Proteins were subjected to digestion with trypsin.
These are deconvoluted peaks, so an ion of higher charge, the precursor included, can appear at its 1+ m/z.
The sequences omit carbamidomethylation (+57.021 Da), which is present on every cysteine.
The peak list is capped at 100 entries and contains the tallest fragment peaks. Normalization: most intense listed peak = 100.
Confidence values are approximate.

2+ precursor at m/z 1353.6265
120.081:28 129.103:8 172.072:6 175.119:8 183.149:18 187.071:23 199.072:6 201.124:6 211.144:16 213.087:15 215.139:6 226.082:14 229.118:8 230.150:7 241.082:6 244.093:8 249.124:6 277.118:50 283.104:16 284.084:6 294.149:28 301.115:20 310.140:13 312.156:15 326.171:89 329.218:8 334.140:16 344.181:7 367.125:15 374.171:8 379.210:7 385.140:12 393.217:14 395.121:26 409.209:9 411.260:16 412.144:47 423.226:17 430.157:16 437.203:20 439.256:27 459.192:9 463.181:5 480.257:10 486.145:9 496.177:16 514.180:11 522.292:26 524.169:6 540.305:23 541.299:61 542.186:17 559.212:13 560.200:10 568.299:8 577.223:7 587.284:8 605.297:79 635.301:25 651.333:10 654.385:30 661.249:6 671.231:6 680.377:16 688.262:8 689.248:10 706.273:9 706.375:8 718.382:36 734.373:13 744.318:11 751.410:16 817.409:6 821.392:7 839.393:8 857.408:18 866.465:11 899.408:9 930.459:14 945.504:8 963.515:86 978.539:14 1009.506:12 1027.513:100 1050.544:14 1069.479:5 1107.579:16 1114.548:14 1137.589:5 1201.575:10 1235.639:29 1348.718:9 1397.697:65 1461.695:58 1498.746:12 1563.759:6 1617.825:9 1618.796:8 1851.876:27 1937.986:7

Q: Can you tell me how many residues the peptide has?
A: 24 residues.

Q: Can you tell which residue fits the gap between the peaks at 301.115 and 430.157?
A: Subtraction gives 129.042, which matches the residue mass of glutamate (E) (129.043).

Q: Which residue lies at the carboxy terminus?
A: K (lysine).

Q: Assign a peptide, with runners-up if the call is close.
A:
1. ENGEFEPLDLTPYSSPPDLPDVM[Oxidation]K, high

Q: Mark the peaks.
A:
- imm. F, 120.081
- y1-H2O, 129.103
- b2-H2O, 226.082
- y2-CH4SO, 230.150
- b2, 244.093
- y2-NH3, 277.118
- b3-H2O, 283.104
- y2, 294.149
- b3, 301.115
- int. PPD, 310.140
- int. PDV, 312.156
- int. PLD, 326.171
- y3-CH4SO, 329.218
- int. GEF, 334.140
- int. FEP, 374.171
- y3, 393.217
- b4-H2O, 412.144
- int. PPDL, 423.226
- b4, 430.157
- int. PLDL, 439.256
- int. PDVM[Oxidation], 459.192
- int. GEFE, 463.181
- int. PLDLT, 540.305
- y5-CH4SO, 541.299
- b5-H2O, 559.212
- b5-NH3, 560.200
- b5, 577.223
- y5-H2O, 587.284
- y5, 605.297
- int. PPDLPD, 635.301
- y6-CH4SO, 654.385
- b6-H2O, 688.262
- b6-NH3, 689.248
- b6, 706.273
- y6, 718.382
- y8-CH4SO, 866.465
- y8, 930.459
- y9-CH4SO, 963.515
- y9-H2O, 1009.506
- y9, 1027.513
- y10-CH4SO, 1050.544
- y10, 1114.548
- y11, 1201.575
- y13-CH4SO, 1397.697
- y13, 1461.695
- y14-CH4SO, 1498.746

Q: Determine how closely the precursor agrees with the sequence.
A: Error -1.2 ppm vs. calculated m/z 1353.6282.

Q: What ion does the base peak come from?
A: The peak at m/z 1027.513 belongs to y9, i.e. the last 9 residues (PPDLPDVMK), charge 1+.

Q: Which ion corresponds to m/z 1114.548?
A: Peak at m/z 1114.548, assigned y10: the last 10 residues (SPPDLPDVMK), charge 1+.

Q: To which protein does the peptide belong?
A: Elongin-B (SFRICE_002759, A0A2H1WKS8, Spodoptera frugiperda), residues 92 to 115; number of other genes with the same peptide: 1.